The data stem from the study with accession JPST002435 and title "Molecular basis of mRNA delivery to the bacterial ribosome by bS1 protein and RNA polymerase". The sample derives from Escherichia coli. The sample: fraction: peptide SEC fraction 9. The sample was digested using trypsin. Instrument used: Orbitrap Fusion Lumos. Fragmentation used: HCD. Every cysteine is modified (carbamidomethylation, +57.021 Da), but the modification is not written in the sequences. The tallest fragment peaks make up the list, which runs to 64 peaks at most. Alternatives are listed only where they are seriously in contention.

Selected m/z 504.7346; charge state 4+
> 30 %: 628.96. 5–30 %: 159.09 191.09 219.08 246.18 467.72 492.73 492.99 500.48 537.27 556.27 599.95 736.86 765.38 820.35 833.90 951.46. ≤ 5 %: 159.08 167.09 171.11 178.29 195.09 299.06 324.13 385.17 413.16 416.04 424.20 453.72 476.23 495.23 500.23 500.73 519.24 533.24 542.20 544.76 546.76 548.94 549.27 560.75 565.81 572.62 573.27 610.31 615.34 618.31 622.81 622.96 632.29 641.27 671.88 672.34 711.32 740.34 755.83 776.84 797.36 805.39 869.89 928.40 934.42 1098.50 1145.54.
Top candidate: MSMGHEVVGHWFNEEVK
Estimated probability: 0.99
Mass error: +3.1 ppm
Intensity explained: 74%
Taxon: Escherichia coli
Residues whose order the peaks leave open: N13-E15, V16-K17
Peak labels: 159.09: imm W | 167.09: int GH-CO | 191.09: a2 | 195.09: int GH | 219.08: b2 | 246.18: y2 | 324.13: int GHE | 413.16: int SMGH | 467.72: y7-NH3^2 | 476.23: y7^2 | 500.23: prec-H2O^4 | 500.48: prec-NH3^4 | 500.73: prec-NH3^4+i | 533.24: b10^2 | 537.27: y13^3 | 544.76: y8^2 | 556.27: y14^3 | 573.27: y9^2 | 599.95: y15^3 | 618.31: y5 | 622.81: y10^2 | 628.96: y16^3 | 672.34: y11^2 | 736.86: y12^2 | 765.38: y6 | 805.39: y13^2 | 833.90: y14^2 | 928.40: b9 | 951.46: y7 | 1145.54: y9